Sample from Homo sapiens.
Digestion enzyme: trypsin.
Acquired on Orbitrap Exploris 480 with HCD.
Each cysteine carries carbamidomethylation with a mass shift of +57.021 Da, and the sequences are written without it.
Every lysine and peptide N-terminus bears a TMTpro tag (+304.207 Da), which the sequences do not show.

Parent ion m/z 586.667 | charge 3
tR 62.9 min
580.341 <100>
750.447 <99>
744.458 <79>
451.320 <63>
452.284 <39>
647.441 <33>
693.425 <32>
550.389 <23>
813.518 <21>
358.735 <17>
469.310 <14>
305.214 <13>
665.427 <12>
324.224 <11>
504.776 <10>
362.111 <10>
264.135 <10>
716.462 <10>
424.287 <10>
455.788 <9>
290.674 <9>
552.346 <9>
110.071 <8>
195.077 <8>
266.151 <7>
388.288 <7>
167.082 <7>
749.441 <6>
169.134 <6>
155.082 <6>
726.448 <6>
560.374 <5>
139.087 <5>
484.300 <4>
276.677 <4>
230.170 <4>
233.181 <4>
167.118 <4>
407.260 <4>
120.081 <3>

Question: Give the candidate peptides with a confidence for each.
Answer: FQLGPPS[+79.9663]PVK (confident)

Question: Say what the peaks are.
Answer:
imm F 120.081
int. GP 155.082
cleaved tag 305.214
y3²⁺ 324.224
y4-H3PO4²⁺ 358.735
int. PPS[+79.9663] 362.111
y5-H3PO4²⁺ 407.260
a1 424.287
y1 451.320
b1 452.284
y6-H3PO4²⁺ 455.788
y7-H3PO4²⁺ 484.300
y6²⁺ 504.776
y2 550.389
a2 552.346
b2 580.341
y3 647.441
a3 665.427
b3 693.425
y4-H3PO4 716.462
b4 750.447
y5-H3PO4 813.518

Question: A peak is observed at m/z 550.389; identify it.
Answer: The identity of the m/z 550.389 peak is y2: the last 2 residues (VK), charge 1+.